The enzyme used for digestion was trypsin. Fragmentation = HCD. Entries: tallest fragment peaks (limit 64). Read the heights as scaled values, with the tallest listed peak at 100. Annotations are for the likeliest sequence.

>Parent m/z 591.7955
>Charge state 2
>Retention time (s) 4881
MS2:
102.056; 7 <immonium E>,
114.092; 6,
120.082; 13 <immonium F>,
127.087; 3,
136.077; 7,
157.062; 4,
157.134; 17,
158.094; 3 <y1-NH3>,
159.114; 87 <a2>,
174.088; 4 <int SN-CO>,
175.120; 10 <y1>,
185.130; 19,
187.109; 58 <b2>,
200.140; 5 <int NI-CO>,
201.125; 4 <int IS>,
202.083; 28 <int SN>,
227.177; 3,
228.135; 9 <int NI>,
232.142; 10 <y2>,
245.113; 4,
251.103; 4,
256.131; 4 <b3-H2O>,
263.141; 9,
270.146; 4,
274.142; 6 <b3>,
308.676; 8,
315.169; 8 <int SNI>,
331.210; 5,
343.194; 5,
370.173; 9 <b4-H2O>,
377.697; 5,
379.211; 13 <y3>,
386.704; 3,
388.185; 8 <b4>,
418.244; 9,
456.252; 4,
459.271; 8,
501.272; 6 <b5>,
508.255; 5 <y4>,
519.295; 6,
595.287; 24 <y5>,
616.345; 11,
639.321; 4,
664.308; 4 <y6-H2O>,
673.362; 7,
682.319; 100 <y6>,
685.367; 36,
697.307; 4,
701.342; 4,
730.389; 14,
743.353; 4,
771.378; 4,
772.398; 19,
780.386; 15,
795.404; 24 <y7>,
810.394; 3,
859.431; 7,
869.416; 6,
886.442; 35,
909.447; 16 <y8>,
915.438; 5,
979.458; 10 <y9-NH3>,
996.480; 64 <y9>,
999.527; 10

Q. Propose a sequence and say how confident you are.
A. SVSNISSEFGR - confident

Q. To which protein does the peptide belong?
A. Lipid transferase CIDEB (CIDEB, Q9UHD4), residues 15 to 25.

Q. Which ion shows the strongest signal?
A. m/z 682.319 is y6: the last 6 residues (SSEFGR), charge 1+.

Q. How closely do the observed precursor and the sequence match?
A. Theory gives m/z 591.7911; the error is then +7.4 ppm.

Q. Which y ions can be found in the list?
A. y1, y2, y3, y4, y5, y6, y7, y8 and y9.